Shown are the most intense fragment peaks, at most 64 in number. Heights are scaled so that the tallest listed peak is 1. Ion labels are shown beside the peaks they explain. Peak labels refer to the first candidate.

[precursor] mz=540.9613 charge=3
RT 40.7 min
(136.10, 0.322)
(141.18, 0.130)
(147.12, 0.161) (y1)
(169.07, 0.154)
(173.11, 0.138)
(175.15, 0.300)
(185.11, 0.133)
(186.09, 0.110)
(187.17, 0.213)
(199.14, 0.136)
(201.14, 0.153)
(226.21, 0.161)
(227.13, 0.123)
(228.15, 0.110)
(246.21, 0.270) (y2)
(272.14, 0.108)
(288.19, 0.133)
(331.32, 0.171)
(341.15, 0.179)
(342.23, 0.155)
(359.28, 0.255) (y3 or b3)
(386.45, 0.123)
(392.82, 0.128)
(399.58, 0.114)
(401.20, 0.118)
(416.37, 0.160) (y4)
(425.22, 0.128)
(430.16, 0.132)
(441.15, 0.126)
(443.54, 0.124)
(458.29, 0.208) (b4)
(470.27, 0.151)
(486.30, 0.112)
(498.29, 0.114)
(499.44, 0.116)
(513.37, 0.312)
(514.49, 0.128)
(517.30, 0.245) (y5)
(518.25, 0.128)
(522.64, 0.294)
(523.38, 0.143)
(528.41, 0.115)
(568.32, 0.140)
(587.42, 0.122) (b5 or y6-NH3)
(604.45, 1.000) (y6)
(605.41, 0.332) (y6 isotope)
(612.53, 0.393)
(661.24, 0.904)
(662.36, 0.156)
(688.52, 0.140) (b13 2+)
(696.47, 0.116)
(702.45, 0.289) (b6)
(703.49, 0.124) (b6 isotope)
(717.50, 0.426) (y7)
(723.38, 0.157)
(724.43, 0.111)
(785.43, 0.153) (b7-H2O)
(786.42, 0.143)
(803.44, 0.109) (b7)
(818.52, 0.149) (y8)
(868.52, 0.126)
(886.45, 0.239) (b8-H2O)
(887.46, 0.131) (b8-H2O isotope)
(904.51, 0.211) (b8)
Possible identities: {"KETVEDTTISTGLVK": "99%"}
PTMs: none
Elemental formula: C69H121N17O27
Mass error: +0.2 ppm
Matched intensity: 38%
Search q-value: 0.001
Protein match: Biorientation of chromosomes in cell division protein 1-like 1 (Bod1l, E9Q6J5)
Observed mass: 1619.862 Da
Stretches of unproven order: K1-V4, E5-D6, G12-L13

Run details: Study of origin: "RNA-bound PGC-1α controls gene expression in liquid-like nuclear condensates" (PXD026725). organism=Mus musculus. The study asks how the C-terminal domain of the transcriptional coactivator PGC-1α binds RNA and assembles protein complexes in muscle cells. Recombinant His-tagged PGC-1α CTD was used to pull down interacting proteins from C2C12 myotube nuclear extracts, with or without RNase treatment, against no-bait controls; TMT proteomics was also performed. For digestion, trypsin was used. Fragment masses are of low resolution, good to about 0.5 m/z.